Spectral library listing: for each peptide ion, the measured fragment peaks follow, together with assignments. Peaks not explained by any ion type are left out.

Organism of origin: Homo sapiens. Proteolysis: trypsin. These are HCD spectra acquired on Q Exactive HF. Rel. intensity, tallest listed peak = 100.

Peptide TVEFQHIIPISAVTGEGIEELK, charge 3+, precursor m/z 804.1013
[120.081, 18.28] [immonium F] [129.102, 19.83] [y1-H2O] [130.086, 11.08] [y1-NH3] [147.113, 22.09] [y1]
[171.113, 11.15] [int(AV)] [173.129, 40.72] [a2] [183.149, 34.92] [int(IP-CO)] [201.123, 38.46] [b2]
[211.144, 23.01] [int(IP)] [260.197, 13.53] [y2] [280.166, 33.87] [int(PIS-H2O)] [298.177, 18.87] [int(PIS)]
[518.284, 18.69] [y4] [533.292, 13.91] [b9^2] [688.393, 30.62] [y6] [742.352, 27.92] [b6]
[817.434, 15.51] [y7] [855.438, 48.53] [b7] [874.452, 69.89] [y8] [968.521, 100.00] [b8]
[975.501, 89.10] [y9] [1074.569, 20.17] [y10] [1232.636, 22.19] [y12] [1336.731, 11.22] [b12]
Confidence: 99%